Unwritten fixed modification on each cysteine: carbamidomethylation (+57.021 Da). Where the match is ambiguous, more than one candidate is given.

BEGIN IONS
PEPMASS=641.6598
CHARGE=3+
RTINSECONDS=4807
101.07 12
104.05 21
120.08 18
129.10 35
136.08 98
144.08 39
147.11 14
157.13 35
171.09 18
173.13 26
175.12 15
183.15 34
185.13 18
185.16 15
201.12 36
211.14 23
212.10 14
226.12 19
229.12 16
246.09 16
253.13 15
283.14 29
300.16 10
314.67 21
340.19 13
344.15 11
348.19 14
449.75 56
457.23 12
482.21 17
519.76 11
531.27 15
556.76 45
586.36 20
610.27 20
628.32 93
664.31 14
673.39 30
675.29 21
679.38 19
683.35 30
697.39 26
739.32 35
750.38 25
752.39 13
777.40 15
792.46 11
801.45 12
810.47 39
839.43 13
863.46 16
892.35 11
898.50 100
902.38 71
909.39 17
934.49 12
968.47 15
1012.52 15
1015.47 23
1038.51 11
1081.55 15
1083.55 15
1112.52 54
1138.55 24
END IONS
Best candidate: EVDLVEISPNAQPPVCR
Posterior probability: 0.90
Not ruled out: none close
Elemental formula: C82H135N23O28S
Error: +0.4 ppm
Matched intensity: 16%
Backbone bonds with an ion: 7 of 16
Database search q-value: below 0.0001
Taxon: Bacteroides intestinalis
Order not fixed by the main ion series: E1-V2, V5-S8, P9-Q12, P14-C16
Fragment ions: 101.07 [immonium Q], 175.12 [y1], 201.12 [a2], 229.12 [b2], 314.67 [y5++], 344.15 [b3], 457.23 [b4], 519.76 [y9++], 531.27 [y4], 628.32 [y5], 1038.51 [y9]
Probably co-isolated: MNPGQFYALPQSPQTLK/3 at m/z 640.66, with 147.11 [y1], 246.09 [b2], 586.36 [y5], 673.39 [y6], 675.29 [b6], 801.45 [y7], 898.50 [y8], 909.39 [b8]

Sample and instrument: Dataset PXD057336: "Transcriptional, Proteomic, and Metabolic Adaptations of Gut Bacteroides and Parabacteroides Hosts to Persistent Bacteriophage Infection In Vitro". The proteins were cleaved with trypsin. Instrument and fragmentation method: Orbitrap Exploris 480, HCD.